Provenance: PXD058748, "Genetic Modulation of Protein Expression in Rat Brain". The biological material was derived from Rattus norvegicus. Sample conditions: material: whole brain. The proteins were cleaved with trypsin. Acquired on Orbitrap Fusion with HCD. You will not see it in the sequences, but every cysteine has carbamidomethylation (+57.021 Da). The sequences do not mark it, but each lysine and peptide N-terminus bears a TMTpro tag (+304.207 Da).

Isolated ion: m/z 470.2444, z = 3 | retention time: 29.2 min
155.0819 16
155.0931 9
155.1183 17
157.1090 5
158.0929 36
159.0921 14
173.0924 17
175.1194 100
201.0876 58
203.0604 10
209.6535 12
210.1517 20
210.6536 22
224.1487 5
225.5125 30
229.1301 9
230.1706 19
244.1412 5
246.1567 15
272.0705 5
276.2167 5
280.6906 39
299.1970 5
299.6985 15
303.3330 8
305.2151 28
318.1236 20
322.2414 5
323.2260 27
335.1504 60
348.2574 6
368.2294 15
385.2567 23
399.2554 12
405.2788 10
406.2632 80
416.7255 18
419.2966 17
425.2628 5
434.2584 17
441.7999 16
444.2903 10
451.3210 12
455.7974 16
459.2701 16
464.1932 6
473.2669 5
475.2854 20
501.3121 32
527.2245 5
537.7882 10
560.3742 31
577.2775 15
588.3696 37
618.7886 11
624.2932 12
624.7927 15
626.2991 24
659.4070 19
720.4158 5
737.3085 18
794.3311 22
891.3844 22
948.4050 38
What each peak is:
y1+ 175.1194
y2+ 335.1504
y3+ 464.1932
y4+ 577.2775
y5+ 737.3085
y6+ 794.3311
y7+ 891.3844
y8+ 948.4050
b5++ 416.7255
b6++ 473.2669
b7++ 537.7882
y1-H2O+ 157.1090
y1-NH3+ 158.0929
y2-NH3+ 318.1236
b2-NH3+ 501.3121
b3-H2O++ 299.1970
whole tag 305.2151
Top candidate: RGPGCLECR
Confidence: 0.99
Monoisotopic mass: 1407.7036 Da
Precursor mass error: +5.5 ppm
Matched intensity: 35%
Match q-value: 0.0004
Neutral mass: 1407.711 Da